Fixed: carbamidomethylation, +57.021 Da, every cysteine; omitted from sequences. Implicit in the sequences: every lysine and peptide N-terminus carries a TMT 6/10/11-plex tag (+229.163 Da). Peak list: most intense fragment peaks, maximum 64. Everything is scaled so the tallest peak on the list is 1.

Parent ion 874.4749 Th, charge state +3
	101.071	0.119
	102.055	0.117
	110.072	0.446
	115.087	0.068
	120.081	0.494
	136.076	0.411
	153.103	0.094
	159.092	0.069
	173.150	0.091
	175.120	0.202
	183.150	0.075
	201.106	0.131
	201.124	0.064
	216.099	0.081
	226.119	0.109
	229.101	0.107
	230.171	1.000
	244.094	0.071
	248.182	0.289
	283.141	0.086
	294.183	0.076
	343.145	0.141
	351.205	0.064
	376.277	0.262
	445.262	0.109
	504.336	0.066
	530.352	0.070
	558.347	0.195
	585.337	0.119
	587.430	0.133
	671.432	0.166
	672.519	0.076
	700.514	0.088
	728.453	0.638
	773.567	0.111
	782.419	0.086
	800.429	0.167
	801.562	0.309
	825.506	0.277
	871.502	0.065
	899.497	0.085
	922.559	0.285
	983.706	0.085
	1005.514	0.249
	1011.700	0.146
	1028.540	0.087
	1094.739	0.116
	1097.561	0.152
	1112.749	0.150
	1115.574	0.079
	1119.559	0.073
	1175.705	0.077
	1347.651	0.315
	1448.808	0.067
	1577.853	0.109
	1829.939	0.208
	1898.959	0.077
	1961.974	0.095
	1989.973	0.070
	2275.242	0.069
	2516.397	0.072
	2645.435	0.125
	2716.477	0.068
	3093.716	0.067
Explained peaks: y1 at 175.120, y9 at 1005.514, y10 at 1119.559, y12 at 1347.651, b2 at 445.262, b3 at 558.347, b4 at 671.432, b5 at 728.453, b6 at 825.506, b7 at 922.559, b10 at 1175.705, a3 at 530.352, internal-PPV at 294.183, internal-PMN at 343.145, internal-PPVG at 351.205, imm. Q at 101.071, imm. F at 120.081, cleaved tag at 230.171
ID: QSLLGPPPVGVPMNPSQFNLSGR (confidence 0.99)
Precursor error: +1.2 ppm | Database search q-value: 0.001 | Species: Homo sapiens | Residues whose order the peaks leave open: Q1-S2, P8-G10, P12-M13, P15-G22

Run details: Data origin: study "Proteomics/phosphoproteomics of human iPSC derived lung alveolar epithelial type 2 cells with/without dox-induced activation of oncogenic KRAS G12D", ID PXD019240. Sample from Homo sapiens. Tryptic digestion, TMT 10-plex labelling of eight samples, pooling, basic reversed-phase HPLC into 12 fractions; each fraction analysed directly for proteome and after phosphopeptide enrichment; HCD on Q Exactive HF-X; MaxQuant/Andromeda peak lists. Conditions of this sample: strain: iPSC line with NKX2-1 GFP and SFTPC tdTomato reporters; material: iPSC-derived alveolar epithelial type 2 cells; genotype: doxycycline-inducible KRAS G12D in AAVS1; extract: whole proteome; tmt mix: doxycycline vs vehicle. The sample was digested using trypsin. Acquisition was done on Q Exactive HF-X. Peaks come from MaxQuant's processed lists, in which most multiply charged fragments are given as 1+.